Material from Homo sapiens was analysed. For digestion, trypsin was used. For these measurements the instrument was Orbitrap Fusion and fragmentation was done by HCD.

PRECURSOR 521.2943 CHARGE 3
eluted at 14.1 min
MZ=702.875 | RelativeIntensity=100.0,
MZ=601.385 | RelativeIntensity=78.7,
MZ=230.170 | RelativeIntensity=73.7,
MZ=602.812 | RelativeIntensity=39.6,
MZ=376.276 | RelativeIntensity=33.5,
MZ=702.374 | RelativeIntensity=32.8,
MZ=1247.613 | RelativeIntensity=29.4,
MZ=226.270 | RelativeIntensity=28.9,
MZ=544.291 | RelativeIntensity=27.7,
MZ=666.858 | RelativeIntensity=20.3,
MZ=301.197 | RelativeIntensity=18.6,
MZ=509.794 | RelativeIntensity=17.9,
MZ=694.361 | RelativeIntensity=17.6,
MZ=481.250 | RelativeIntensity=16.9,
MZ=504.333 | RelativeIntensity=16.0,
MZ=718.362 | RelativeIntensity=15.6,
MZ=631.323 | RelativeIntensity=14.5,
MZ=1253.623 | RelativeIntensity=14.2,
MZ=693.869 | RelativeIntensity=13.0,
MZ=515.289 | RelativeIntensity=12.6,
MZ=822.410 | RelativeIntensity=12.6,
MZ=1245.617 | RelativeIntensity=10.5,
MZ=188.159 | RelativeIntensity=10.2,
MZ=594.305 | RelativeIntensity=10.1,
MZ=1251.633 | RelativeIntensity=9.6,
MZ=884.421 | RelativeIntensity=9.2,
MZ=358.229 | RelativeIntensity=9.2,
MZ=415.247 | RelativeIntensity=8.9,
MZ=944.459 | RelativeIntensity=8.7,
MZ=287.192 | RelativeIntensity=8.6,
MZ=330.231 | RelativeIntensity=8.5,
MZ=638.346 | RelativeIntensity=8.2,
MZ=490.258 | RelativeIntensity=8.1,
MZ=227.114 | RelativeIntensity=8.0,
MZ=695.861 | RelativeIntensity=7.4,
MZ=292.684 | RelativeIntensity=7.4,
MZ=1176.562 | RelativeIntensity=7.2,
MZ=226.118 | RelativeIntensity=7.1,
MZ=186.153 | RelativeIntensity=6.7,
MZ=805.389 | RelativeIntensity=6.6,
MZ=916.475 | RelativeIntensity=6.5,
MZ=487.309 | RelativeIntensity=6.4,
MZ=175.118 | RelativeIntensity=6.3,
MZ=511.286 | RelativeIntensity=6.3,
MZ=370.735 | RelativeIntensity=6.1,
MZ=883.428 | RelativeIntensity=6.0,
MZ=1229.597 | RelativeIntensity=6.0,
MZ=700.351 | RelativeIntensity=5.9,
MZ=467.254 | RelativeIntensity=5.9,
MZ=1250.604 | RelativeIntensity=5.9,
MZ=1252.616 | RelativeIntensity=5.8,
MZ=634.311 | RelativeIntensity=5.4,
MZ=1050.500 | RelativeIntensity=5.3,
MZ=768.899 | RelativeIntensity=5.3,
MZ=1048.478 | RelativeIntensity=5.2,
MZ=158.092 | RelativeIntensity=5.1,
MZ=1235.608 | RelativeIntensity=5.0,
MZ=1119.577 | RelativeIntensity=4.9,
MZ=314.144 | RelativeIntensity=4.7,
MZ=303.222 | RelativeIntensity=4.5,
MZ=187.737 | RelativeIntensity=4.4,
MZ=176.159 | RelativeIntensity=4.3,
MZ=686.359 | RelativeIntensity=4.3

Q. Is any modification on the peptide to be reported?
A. Reportable modification: yes; a TMT 6/10/11-plex tag on the N-terminus and a TMT 6/10/11-plex tag on K11.

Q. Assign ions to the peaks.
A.
376.276 → y1 +K[TMT6plex]
504.333 → y2 +Q
601.385 → y3 +P
301.197 → y3^2
509.794 → y7^2
638.346 → y10^2 +AGE
287.192 → b1 +[TMT6plex]-G
358.229 → b2 +A
415.247 → b3 +G
544.291 → b4 +E
631.323 → b5 +S
718.362 → b6 +S
805.389 → b7 +S
481.250 → b8^2 +R
487.309 → y2-NH3
292.684 → y3-NH3^2
370.735 → y4-NH3^2
700.351 → b6-H2O
944.459 → b8-NH3
330.231 → a2
515.289 → parent-H2O^3
230.170 → cleaved tag

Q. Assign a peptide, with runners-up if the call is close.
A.
  [TMT6plex]-GAGESSSRPQK[TMT6plex]: 99%

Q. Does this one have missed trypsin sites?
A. Count: 0.

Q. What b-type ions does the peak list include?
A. b1, b2, b3, b4, b5, b6, b7 and b8.

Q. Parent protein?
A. Isoform 3 of Ligand-dependent corepressor (LCOR, Q96JN0-3), residues 1499 to 1509.